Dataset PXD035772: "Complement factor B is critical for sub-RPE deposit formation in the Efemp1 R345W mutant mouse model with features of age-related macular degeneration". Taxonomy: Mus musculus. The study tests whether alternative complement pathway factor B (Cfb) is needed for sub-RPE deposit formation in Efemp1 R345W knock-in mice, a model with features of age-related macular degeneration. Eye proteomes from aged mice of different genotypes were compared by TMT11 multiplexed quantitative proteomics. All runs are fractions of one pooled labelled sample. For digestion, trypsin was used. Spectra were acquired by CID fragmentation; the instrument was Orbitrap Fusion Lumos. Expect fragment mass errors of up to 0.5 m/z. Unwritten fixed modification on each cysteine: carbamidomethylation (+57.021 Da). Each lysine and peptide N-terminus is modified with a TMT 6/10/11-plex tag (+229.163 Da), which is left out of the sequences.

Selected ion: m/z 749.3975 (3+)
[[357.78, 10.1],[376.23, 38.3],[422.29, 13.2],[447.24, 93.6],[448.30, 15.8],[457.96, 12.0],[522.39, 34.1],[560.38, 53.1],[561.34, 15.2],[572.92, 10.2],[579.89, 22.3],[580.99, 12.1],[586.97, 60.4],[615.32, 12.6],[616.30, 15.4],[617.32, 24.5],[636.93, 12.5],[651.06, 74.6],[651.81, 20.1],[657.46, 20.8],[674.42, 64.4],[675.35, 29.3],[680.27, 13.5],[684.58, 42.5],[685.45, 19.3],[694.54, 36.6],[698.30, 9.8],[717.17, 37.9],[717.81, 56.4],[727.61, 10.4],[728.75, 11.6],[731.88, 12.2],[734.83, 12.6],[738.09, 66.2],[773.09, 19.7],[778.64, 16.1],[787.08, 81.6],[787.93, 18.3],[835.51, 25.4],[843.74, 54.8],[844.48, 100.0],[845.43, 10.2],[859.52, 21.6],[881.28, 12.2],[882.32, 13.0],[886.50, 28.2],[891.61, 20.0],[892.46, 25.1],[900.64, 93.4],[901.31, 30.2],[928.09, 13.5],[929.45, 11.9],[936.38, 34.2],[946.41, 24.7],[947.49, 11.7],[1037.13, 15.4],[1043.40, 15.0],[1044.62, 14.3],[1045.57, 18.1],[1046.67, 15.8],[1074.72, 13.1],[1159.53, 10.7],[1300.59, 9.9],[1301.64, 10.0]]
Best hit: RQAEEAEEQSNANLAK [firm]
Monoisotopic mass: 2245.1704 Da; Precursor mass error: +0.1 ppm; Intensity explained: 54%; Bond coverage: 11 of 15; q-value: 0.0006; Species: Mus musculus; Observed mass: 2245.171 Da
Labelled peaks:
b4²⁺: 357.78
y1: 376.23
b5²⁺: 422.29
y2: 447.24
y2+i: 448.30
b6²⁺: 457.96
b7²⁺: 522.39
y3: 560.38
y3+i: 561.34
b8²⁺: 586.97
b9²⁺: 651.06
y4: 674.42
y4+i: 675.35
b10²⁺: 694.54
b12²⁺: 787.08
b13²⁺: 843.74
y6: 859.52
a6: 886.50
b14-H2O²⁺: 891.61
b14²⁺: 900.64
b15²⁺: 936.38
y7: 946.41
y7+i: 947.49
b7: 1043.40
y8: 1074.72
b9: 1300.59
b9+i: 1301.64